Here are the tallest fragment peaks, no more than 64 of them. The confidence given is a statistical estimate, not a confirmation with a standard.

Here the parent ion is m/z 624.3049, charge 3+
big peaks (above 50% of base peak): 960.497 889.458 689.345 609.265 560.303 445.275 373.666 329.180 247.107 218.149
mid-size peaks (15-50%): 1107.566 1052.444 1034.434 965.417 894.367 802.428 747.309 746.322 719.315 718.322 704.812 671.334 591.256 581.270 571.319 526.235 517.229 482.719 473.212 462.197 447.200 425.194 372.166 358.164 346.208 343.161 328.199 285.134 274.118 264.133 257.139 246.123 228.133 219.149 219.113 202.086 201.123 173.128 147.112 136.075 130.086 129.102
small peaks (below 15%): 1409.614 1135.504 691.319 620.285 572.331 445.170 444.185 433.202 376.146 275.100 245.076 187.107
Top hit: QYTSFHFASLEDVQAK
Confidence in the match: 99%
Calculated monoisotopic mass: 1869.8897 Da | Precursor mass error: +1.7 ppm | Bond coverage: 10 of 15 | Protein match: Serpin B3 (SERPINB3, P29508) | Protein positions: 215-230 | Neutral mass: 1869.893 Da | Stretches of unproven order: Q1-H6
Ion assignments: y1-H2O = 129.102; y1-NH3 = 130.086; imm(Y) = 136.075; y1 = 147.112; y2-NH3 = 201.123; y2 = 218.149; int. FA = 219.113; int. VQ = 228.133; int. ED = 245.076; int. FH-CO = 257.139; a2 = 264.133; b2-H2O = 274.118; b2-NH3 = 275.100; int. FH = 285.134; y3-H2O = 328.199; y3-NH3 = 329.180; int. DVQ = 343.161; y3 = 346.208; int. SFH = 372.166; b6-H2O 2+ = 373.666; b3-NH3 = 376.146; y4 = 445.275; b7-H2O 2+ = 447.200; b4-H2O = 462.197; int. TSFH = 473.212; b8-H2O 2+ = 482.719; b9-H2O 2+ = 526.235; y5 = 560.303; b5-H2O = 609.265; y6-H2O = 671.334; y6 = 689.345; b12-H2O 2+ = 704.812; b6-H2O = 746.322; b6-NH3 = 747.309; y7 = 802.428; y8 = 889.458; y9 = 960.497; b8-NH3 = 965.417; b9-NH3 = 1052.444; y10 = 1107.566

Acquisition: The sample was taken from Homo sapiens. Sample details: material: saliva. Proteins were proteolysed with trypsin. Which instrument and fragmentation? Q Exactive and HCD.